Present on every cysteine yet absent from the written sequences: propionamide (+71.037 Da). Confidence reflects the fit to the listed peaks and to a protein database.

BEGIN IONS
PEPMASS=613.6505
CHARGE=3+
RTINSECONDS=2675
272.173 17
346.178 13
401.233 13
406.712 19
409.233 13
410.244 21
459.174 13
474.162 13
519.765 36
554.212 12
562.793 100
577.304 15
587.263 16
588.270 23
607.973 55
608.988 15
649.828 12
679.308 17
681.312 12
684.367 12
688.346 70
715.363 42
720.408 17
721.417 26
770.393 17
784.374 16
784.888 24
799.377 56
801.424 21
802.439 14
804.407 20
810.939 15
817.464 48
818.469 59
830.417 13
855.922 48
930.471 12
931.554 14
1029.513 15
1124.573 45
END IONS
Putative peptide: KLDDDKPPEICLEPR
P(correct): 0.99
PTMs: only the fixed ones | Precursor mass error: +2.9 ppm | Bonds covered: 9 of 14 | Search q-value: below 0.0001 | Protein's organism: Homo sapiens | Observed mass: 1837.930 Da
Peak annotations:
272.17: y2
406.71: b7 2+
459.17: LDDD internal
519.77: b9 2+
562.79: y9 2+
587.26: b5
607.97: parent-NH3 3+
688.35: y5
715.36: b6
784.37: b13 2+
799.38: y13 2+
801.42: y6
855.92: y14 2+
930.47: y7
1124.57: y9

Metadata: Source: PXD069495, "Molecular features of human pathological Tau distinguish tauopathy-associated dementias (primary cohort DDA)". Species: Homo sapiens. Conditions of this sample: material: cerebral cortex; clinical group: chronic traumatic encephalopathy; extract: sarkosyl-insoluble fraction. Digestion protease: trypsin. The mass spectrometer was timsTOF Pro.